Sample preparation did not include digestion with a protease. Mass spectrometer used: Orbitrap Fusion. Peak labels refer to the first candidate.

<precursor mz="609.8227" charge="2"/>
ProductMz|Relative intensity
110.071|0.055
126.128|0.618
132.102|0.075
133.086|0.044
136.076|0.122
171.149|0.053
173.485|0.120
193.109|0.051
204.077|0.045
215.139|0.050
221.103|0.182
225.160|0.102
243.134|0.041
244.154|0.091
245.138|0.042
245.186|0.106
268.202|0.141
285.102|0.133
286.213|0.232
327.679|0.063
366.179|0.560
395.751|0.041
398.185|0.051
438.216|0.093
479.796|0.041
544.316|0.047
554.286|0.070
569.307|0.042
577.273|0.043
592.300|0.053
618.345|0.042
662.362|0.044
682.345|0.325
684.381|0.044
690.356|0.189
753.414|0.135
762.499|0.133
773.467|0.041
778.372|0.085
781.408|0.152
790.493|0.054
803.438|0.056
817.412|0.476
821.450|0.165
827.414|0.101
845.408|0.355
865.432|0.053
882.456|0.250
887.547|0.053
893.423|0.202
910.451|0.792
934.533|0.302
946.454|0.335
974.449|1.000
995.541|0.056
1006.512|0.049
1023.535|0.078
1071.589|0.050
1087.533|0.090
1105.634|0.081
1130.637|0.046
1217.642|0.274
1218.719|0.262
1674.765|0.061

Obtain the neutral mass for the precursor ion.
In daltons, 1217.631, from (m/z − 1.00728) × 2.

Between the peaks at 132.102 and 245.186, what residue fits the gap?
Measured gap 113.084 versus residue mass 113.084: a match to leucine or isoleucine (L/I).

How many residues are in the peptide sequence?
9 residues.

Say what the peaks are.
974.449 [b7], 910.451 [b7-CH4SO], 817.412 [a6], 845.408 [b6], 946.454 [a7], 682.345 [b5], 934.533 [y7], 221.103 [b2-CH4SO], 821.450 [y6], 781.408 [b6-CH4SO], 285.102 [b2], 136.076 [immonium Y], 245.186 [y2], 1087.533 [b8], 1023.535 [b8-CH4SO], 132.102 [y1], 554.286 [b4], 803.438 [y6-H2O], 110.071 [immonium H], 398.185 [b3], 1071.589 [y8], 577.273 [int(RQYE)], 618.345 [b5-CH4SO]

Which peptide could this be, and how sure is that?
M(+15.99)HLRQYELL
Assignment confidence: 99%

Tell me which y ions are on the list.
y1, y2, y6, y7 and y8.